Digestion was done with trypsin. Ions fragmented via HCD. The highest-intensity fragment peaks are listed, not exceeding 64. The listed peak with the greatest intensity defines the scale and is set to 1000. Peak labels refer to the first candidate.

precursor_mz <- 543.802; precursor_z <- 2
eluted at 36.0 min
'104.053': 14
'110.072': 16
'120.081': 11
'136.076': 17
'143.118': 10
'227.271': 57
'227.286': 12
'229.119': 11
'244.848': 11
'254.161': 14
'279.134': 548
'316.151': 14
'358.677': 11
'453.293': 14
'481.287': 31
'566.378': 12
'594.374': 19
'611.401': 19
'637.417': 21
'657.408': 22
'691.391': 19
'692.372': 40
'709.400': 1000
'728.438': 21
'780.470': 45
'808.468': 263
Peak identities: 279.134 y_2 +PY, 254.161 b_2 +RP, 481.287 b_4 +QV, 594.374 b_5 +L, 709.400 b_6 +D, 808.468 b_7 +V, 691.391 b_6-H2O, 692.372 b_6-NH3, 453.293 a_4, 566.378 a_5, 780.470 a_7, 229.119 int LD, 136.076 imm. Y
Assignment: RPQVLDVPY [99%]
Modifications: none
Matched intensity: 89%
Neutral mass: 1085.589 Da